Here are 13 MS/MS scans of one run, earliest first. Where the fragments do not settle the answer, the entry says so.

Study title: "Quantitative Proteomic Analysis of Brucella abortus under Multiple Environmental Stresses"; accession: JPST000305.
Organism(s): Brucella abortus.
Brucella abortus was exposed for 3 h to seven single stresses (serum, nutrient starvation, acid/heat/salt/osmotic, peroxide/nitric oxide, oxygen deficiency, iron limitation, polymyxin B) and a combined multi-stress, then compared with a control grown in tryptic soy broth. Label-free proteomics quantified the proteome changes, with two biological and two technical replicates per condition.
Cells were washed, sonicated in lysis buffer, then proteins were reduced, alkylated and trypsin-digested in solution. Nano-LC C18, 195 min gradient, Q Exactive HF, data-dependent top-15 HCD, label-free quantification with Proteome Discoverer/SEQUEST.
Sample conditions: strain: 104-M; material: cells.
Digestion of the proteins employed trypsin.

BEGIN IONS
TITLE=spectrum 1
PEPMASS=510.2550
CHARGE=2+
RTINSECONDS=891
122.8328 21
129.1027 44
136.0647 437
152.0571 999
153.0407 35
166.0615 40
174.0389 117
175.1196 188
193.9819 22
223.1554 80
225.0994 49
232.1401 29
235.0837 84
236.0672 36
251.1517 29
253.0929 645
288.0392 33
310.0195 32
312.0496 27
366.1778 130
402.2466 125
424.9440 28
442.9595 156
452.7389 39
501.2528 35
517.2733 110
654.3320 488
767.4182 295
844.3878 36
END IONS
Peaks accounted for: y1 at 175.1196, y3 at 402.2466, y4 at 517.2733, y5 at 654.3320, y6 at 767.4182, y7++ at 452.7389, b2 at 253.0929, b3 at 366.1778, b2-H2O at 235.0837, a2 at 225.0994, p-H2O++ at 501.2528, int HI-CO at 223.1554, int HI at 251.1517
Candidates, best first:
#1 DHIHN[+0.9840]NLR - 99%

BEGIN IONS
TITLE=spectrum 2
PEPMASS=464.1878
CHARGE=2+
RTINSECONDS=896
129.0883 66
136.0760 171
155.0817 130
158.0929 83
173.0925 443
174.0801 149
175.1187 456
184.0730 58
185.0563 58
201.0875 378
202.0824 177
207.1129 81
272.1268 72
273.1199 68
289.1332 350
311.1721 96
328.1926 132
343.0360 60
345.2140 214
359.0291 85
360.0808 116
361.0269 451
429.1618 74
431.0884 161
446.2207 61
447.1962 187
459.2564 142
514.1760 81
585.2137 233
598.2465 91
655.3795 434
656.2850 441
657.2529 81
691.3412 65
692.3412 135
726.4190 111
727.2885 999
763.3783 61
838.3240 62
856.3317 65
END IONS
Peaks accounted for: y5 at 514.1760, y6 at 585.2137, y8 at 727.2885, y9 at 856.3317, b2 at 201.0875, b3 at 272.1268, y9-H2O at 838.3240, a2 at 173.0925
Candidates, best first:
#1 AEAAATEGGE and a sodium ion in place of a proton (+21.982 Da), position not fixed by the fragments - 90%

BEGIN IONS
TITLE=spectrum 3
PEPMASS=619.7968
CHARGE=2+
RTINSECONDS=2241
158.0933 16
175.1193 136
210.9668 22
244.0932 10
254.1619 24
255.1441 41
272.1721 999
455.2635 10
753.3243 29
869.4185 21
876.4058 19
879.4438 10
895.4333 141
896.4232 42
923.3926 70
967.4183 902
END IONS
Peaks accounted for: none made
Candidates, best first: unknown

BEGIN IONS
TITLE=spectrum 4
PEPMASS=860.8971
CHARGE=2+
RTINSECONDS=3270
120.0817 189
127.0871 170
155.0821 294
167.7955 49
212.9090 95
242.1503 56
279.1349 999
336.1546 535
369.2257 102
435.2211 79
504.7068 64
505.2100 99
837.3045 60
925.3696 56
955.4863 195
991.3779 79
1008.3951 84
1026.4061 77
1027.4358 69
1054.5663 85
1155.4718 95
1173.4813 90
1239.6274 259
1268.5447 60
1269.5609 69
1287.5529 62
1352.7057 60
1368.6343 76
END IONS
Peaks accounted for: y2 at 279.1349, y3 at 336.1546, y4 at 435.2211, b8 at 925.3696, b9 at 1026.4061, b10 at 1173.4813, b4-H2O at 505.2100, b7-NH3 at 837.3045, b9-H2O at 1008.3951, b9-H2O++ at 504.7068, b10-H2O at 1155.4718, b11-H2O at 1268.5447, b11-NH3 at 1269.5609, int GP-CO at 127.0871, int GP at 155.0821, imm(F) at 120.0817
Candidates, best first:
#1 QHEQSEDATFIVGPY - 90%

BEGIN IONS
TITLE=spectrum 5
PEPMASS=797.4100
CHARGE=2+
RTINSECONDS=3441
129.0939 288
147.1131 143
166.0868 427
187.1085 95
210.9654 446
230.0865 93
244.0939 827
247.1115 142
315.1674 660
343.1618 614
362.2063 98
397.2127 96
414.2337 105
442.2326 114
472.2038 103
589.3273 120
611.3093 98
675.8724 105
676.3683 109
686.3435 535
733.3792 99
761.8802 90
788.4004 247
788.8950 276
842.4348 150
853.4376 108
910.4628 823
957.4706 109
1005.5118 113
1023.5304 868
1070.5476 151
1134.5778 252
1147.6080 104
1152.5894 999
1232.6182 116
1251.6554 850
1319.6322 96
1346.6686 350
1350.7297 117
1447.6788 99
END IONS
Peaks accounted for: y1 at 147.1131, y3 at 362.2063, y6 at 589.3273, y8 at 853.4376, y9 at 910.4628, y10 at 1023.5304, y11 at 1152.5894, y12 at 1251.6554, y13 at 1350.7297, y13++ at 675.8724, y14++ at 733.3792, y15++ at 761.8802, b3 at 244.0939, b4 at 343.1618, b5 at 442.2326, b13 at 1232.6182, b14 at 1319.6322, b15 at 1447.6788, y11-H2O at 1134.5778, a4 at 315.1674, a5 at 414.2337, p-H2O++ at 788.4004, p-NH3++ at 788.8950, y13++ M+1 at 676.3683
Candidates, best first:
#1 AGDVVELGIEGLGSQK with a sodium ion in place of a proton (+21.982 Da) (unlocalised) - 90%

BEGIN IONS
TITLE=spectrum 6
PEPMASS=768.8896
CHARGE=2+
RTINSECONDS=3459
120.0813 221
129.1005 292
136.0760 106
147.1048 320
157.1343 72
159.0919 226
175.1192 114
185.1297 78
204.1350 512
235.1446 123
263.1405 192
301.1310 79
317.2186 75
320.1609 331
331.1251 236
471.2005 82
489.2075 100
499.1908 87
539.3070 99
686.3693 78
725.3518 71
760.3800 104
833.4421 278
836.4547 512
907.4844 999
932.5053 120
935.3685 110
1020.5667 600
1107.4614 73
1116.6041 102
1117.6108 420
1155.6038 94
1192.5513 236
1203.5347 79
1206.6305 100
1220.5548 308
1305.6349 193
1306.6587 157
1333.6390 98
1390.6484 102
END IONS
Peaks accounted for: y2 at 204.1350, y3 at 317.2186, y8 at 836.4547, y9 at 907.4844, y10 at 1020.5667, y11 at 1206.6305, b3 at 331.1251, b8 at 935.3685, b10 at 1107.4614, b11 at 1220.5548, b12 at 1333.6390, b13 at 1390.6484, y1-H2O at 129.1005, b4-H2O at 499.1908, b11-NH3 at 1203.5347, a11 at 1192.5513, a12 at 1305.6349, p-NH3++ at 760.3800, int IA-CO at 157.1343, int IA at 185.1297, int NW at 301.1310, imm(W) at 159.0919
Candidates, best first:
#1 ESNWIAPDATLIGK with a sodium ion in place of a proton (+21.982 Da) (unlocalised) - 90%

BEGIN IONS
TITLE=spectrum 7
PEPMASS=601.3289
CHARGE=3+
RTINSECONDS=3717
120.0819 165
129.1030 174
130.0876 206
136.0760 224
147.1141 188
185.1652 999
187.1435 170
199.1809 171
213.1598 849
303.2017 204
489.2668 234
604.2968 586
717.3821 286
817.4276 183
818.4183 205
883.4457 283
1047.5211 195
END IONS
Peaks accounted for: y1 at 147.1141, y3 at 303.2017, y5 at 489.2668, y6 at 604.2968, y7 at 717.3821, y8 at 818.4183, y11 at 1047.5211, b2 at 213.1598, y1-H2O at 129.1030, y1-NH3 at 130.0876, a2 at 185.1652
Candidates, best first:
#1 LVILGGAMGATTLN[+0.9840]ADGVK - 90%

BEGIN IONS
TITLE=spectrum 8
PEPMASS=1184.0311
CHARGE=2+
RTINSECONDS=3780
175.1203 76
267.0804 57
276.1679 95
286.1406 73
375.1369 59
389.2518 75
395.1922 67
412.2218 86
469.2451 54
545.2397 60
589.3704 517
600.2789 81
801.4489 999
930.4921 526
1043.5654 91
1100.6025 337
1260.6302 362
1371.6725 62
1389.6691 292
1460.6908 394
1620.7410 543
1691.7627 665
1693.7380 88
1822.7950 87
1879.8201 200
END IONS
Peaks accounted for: y1 at 175.1203, y2 at 276.1679, y3 at 389.2518, y5 at 589.3704, y7 at 801.4489, y8 at 930.4921, y9 at 1043.5654, y10 at 1100.6025, y11 at 1260.6302, y12 at 1389.6691, y13 at 1460.6908, y14 at 1620.7410, y15 at 1691.7627, y16 at 1822.7950, y17 at 1879.8201, b3 at 286.1406, b6 at 545.2397, y12-H2O at 1371.6725, int GDAM at 375.1369
Candidates, best first:
#1 LGDAMGMAC[+57.0215]AEC[+57.0215]GIEPDSLLTR - 99%

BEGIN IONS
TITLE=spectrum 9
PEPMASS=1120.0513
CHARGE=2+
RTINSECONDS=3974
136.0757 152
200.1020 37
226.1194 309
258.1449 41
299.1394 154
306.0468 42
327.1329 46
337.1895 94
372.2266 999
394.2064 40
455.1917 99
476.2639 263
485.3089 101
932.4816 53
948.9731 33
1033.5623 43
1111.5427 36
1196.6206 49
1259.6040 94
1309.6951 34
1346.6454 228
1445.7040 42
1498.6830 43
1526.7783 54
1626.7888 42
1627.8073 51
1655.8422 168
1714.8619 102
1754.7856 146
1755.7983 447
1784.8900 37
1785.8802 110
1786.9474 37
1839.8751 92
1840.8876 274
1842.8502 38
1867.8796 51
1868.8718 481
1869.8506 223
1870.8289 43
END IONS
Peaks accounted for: y3 at 372.2266, y4 at 485.3089, y9 at 1033.5623, y10 at 1196.6206, y11 at 1309.6951, y16 at 1784.8900, b2 at 327.1329, b3 at 455.1917, b15 at 1754.7856, b16 at 1867.8796, y2-NH3 at 258.1449, a2 at 299.1394, a16 at 1839.8751, p-NH3++ at 1111.5427, imm(Y) at 136.0757
Candidates, best first:
#1 YYQASTSELYGLVQEIPQK + a sodium ion in place of a proton (+21.982 Da) (site open) - 40%

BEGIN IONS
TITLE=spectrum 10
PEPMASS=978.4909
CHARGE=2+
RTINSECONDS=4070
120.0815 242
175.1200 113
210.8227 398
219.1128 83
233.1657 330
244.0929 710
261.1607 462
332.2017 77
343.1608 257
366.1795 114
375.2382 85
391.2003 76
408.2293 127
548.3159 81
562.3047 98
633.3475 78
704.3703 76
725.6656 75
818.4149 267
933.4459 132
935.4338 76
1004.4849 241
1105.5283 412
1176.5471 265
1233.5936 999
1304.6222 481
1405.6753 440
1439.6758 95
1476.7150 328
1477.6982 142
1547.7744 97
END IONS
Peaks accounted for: y1 at 175.1200, y5 at 704.3703, y6 at 818.4149, y7 at 933.4459, y8 at 1004.4849, y9 at 1105.5283, y11 at 1233.5936, y12 at 1304.6222, y13 at 1405.6753, y14 at 1476.7150, y15 at 1547.7744, b2 at 261.1607, b3 at 408.2293, b6-H2O at 633.3475, a2 at 233.1657, int FA at 219.1128, int FFA at 366.1795, int FAAT at 391.2003, imm(F) at 120.0815
Candidates, best first:
#1 LFFAATAGATADNTEWLR isolated at M+1 - 99%

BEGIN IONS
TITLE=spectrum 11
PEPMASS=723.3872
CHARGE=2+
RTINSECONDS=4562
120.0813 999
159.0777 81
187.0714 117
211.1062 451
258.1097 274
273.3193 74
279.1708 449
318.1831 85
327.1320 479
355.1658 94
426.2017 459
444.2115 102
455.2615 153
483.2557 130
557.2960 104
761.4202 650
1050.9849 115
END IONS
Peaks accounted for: y2 at 279.1708, y8 at 761.4202, b2 at 187.0714, b3 at 258.1097, b5 at 444.2115, b6 at 557.2960, b4-H2O at 327.1320, b5-H2O at 426.2017, a2 at 159.0777, int GLF at 318.1831, int PGSAGL at 483.2557, imm(F) at 120.0813
Candidates, best first:
#1 DAASVLQPGSAGLFL - 90%

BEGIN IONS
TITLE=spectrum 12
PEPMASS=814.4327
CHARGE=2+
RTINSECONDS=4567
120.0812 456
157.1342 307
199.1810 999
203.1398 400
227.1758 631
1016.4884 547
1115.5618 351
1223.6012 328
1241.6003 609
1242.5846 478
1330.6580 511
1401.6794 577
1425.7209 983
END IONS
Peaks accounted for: y2 at 203.1398, y9 at 1016.4884, y10 at 1115.5618, y12 at 1330.6580, y13 at 1401.6794, b2 at 227.1758, b11 at 1241.6003, b13 at 1425.7209, b11-H2O at 1223.6012, a2 at 199.1810
Candidates, best first:
#1 LLANTVIEDYSIAIA with a sodium ion in place of a proton (+21.982 Da) (unlocalised) - 40%

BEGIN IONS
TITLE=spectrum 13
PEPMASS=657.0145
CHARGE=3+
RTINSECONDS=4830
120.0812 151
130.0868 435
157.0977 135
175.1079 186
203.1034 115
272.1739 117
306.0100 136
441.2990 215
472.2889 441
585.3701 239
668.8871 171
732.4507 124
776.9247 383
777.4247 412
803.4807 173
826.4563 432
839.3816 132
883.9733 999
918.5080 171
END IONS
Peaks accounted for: y2 at 272.1739, y4 at 472.2889, y5 at 585.3701, y6 at 732.4507, y7 at 803.4807, y8 at 918.5080, y14++ at 776.9247, y15++ at 826.4563, y16++ at 883.9733, b2 at 203.1034, b8 at 839.3816, a2 at 175.1079, imm(F) at 120.0812, y14++ M+1 at 777.4247
Candidates, best first:
#1 TTDVTDLAVIDAFLTVPR + a sodium ion in place of a proton (+21.982 Da) (site open) - 90%